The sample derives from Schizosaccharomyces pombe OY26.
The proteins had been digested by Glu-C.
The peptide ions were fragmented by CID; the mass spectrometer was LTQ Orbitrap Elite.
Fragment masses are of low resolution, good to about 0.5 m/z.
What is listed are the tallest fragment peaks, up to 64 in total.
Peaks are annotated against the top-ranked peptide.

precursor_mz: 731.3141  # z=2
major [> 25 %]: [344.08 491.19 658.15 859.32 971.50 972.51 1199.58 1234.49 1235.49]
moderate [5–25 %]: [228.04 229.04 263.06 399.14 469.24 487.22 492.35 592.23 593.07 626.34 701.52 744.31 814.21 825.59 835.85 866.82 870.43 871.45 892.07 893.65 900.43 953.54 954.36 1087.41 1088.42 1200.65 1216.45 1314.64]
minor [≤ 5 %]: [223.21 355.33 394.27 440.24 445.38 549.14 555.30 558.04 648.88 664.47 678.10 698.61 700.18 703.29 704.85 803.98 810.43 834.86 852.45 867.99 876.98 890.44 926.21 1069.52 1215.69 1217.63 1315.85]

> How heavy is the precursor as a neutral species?
1460.614 Da, from (m/z − 1.00728) × 2.

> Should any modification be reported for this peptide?
No, none to report.

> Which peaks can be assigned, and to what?
263.06 = y2; 394.27 = y3; 491.19 = y4; 592.23 = y5; 1234.49 = y10; 228.04 = b2; 626.34 = b5; 870.43 = b7; 971.50 = b8; 1199.58 = b10; 1314.64 = b11; 658.15 = b11++; 703.29 = y6-H2O; 1216.45 = y10-H2O; 852.45 = b7-H2O; 953.54 = b8-H2O; 954.36 = b8-NH3; 492.35 = y4 13C; 593.07 = y5 13C; 871.45 = b7 13C; 972.51 = b8 13C; 1200.65 = b10 13C; 1217.63 = y10-H2O 13C; 1235.49 = y10 13C

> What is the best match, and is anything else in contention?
{"VKPWDDETPMDE": "99%"}

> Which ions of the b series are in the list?
b2, b5, b7, b8, b10 and b11.

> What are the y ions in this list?
y2, y3, y4, y5 and y10.

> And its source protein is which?
Elongation factor 1-beta (tef5, O74173), residues 135 to 146.